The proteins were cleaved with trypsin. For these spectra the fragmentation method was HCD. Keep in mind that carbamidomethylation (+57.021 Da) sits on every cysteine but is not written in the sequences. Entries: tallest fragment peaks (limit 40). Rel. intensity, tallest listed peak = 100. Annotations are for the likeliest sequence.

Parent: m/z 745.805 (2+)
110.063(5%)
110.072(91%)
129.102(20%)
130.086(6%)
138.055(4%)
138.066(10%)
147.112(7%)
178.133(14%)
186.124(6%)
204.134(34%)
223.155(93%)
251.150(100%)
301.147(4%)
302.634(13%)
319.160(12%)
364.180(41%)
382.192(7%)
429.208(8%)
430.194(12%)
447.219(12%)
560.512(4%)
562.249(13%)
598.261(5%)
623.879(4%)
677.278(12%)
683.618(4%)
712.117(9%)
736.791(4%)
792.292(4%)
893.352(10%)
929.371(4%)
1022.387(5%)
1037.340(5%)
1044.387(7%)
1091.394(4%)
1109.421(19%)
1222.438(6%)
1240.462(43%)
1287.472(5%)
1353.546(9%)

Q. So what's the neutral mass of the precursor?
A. 1489.595 Da, obtained as 2 × (m/z − 1.00728).

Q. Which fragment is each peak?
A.
  147.112 y1
  204.134 y2
  319.160 y3
  447.219 y4
  562.249 y5
  677.278 y6
  792.292 y7
  893.352 y8
  1022.387 y9
  1109.421 y10
  1240.462 y11
  1353.546 y12
  251.150 b2
  382.192 b3
  598.261 b5
  929.371 b8
  1044.387 b9
  1287.472 b11
  129.102 y1-H2O
  130.086 y1-NH3
  186.124 y2-H2O
  301.147 y3-H2O
  429.208 y4-H2O
  430.194 y4-NH3
  1091.394 y10-H2O
  1222.438 y11-H2O
  364.180 b3-H2O
  223.155 a2
  736.791 prec-H2O^2+
  110.072 immonium H

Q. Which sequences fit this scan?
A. HLMSETDDDQDGK, probability 99%

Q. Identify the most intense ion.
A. The m/z 251.150 peak is b2, meaning the first 2 residues (HL), charge 1+.

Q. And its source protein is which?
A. Reticulocalbin-3 (EmuJ_000245300, A0A087W263), residues 245 to 257.

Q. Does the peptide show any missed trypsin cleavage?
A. No missed cleavages.

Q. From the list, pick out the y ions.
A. y1, y2, y3, y4, y5, y6, y7, y8, y9, y10, y11 and y12.